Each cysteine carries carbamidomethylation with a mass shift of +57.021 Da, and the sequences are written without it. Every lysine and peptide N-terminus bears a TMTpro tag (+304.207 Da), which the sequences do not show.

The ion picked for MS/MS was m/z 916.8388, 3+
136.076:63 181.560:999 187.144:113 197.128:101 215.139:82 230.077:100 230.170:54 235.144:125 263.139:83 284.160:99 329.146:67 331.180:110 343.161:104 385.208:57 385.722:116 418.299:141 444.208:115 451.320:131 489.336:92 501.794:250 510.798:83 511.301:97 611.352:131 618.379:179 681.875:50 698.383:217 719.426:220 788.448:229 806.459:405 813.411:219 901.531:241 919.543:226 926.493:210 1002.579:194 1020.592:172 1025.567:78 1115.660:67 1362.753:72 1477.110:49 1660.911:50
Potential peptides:
1) IAETSITINDVVYVIDSCK - firm
Modified residues: only the fixed ones | Elemental formula: C109[13C]14H204N24[15N]4O39S | Monoisotopic mass: 2747.4912 Da | Precursor mass error: +1.2 ppm | Intensity explained: 67% | Bond coverage: 14 of 18 | Order taken from the database: I8-D10, V11-Y13
Peaks accounted for: 451.320: y1 +K | 611.352: y2 +C | 698.383: y3 +S | 813.411: y4 +D | 926.493: y5 +I | 1025.567: y6 +V | 418.299: b1 +I | 489.336: b2 +A | 618.379: b3 +E | 719.426: b4 +T | 806.459: b5 +S | 919.543: b6 +I | 1020.592: b7 +T | 1362.753: b10 +IND | 788.448: b5-H2O | 901.531: b6-H2O | 1002.579: b7-H2O | 1115.660: b8-H2O | 187.144: int IT-CO | 197.128: int IT-H2O | 215.139: int IT | 230.077: int ND | 235.144: int VY-CO | 263.139: int VY | 329.146: int NDV | 343.161: int IND | 444.208: int TIND | 136.076: imm(Y)

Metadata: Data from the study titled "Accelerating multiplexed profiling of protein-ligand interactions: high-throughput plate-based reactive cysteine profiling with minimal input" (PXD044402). The sample was sourced from Homo sapiens. Recorded for this sample: strain: HEK293T; material: cell lysate; extract: DBIA-labelled cysteine peptides, streptavidin enrichment. Protein cleavage by trypsin. The instrument in this experiment was Orbitrap Eclipse; ions were fragmented by HCD.